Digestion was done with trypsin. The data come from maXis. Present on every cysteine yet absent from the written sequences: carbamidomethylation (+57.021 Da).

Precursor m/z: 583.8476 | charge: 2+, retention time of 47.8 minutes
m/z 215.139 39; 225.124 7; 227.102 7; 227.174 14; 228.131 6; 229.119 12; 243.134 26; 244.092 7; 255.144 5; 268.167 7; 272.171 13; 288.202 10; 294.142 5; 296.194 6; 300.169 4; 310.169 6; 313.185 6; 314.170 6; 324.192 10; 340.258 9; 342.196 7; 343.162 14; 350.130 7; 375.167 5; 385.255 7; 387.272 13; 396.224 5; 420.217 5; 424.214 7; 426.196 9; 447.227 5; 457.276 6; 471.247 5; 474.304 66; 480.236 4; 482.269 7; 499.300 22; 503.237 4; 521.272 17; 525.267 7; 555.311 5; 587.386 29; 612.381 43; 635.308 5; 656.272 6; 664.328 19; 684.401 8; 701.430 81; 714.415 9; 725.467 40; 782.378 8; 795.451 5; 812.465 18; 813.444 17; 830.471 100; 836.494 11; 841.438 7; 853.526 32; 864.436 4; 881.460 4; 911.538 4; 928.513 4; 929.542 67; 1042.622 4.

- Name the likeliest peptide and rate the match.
  EAIQIINLPR (confidence 95%)

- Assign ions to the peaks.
  y5 612.381, y6 725.467, y7 853.526, y4 499.300, y2 272.171, y7-NH3 836.494, b4-H2O 424.214, y3 385.255, y4-NH3 482.269, b3 314.170, int. AIQ 313.185, y2-NH3 255.144, b5 555.311

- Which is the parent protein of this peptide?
  ABC transporter E family member 2 (ABCE2, Q8LPJ4), residues 68 to 77; number of other genes with the same peptide: 1.

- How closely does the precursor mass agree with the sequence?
  Calculated m/z: 583.8482; error: -1.1 ppm.

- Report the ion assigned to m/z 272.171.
  Peak at m/z 272.171, assigned y2: the last 2 residues (PR), charge 1+.

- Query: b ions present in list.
  b3 and b5.